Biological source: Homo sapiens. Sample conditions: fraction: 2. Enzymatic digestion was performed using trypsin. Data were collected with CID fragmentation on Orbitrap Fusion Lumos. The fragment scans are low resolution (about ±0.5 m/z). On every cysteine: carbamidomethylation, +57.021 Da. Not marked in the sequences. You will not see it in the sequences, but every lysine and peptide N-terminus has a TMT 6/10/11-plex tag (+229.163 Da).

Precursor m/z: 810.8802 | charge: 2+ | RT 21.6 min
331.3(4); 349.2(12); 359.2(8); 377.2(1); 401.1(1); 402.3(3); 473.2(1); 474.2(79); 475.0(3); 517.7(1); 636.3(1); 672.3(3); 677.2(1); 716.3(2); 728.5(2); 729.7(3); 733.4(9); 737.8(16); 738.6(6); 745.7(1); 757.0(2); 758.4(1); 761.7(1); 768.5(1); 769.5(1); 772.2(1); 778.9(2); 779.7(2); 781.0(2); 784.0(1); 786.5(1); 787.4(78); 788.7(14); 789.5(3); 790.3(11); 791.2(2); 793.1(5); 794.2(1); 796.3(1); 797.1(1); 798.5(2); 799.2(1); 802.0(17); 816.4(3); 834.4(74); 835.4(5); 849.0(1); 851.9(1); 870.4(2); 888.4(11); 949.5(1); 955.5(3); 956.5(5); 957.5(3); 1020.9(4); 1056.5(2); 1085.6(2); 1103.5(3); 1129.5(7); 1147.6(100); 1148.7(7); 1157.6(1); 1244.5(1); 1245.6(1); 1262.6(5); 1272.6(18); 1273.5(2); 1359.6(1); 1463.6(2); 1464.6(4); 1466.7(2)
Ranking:
#1 EDPTDTPATDSSR (high)
Chemical formula: C62[13C]4H106N17[15N]O29 | Mass error: -1.2 ppm | Matched intensity: 75% | Bond coverage: 6 of 12 | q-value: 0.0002 | Protein: DDB1- and CUL4-associated factor 5 (DCAF5, Q96JK2) | Order not shown by the fragments: P3-T4, P7-D10, S11-R13
Fragment ions:
ion	m/z
y11	1147.6
b2	474.2
b5	787.4
y8	834.4
b10	1272.6
precursor-18^2	802.0
y3	349.2
b6	888.4
y7	733.4
b1	359.2
y11 iso1	1148.7
y11-18	1129.5
y12	1262.6
y8 iso1	835.4
b2 iso1	475.0
y8-18	816.4
b4	672.3
b10 iso1	1273.5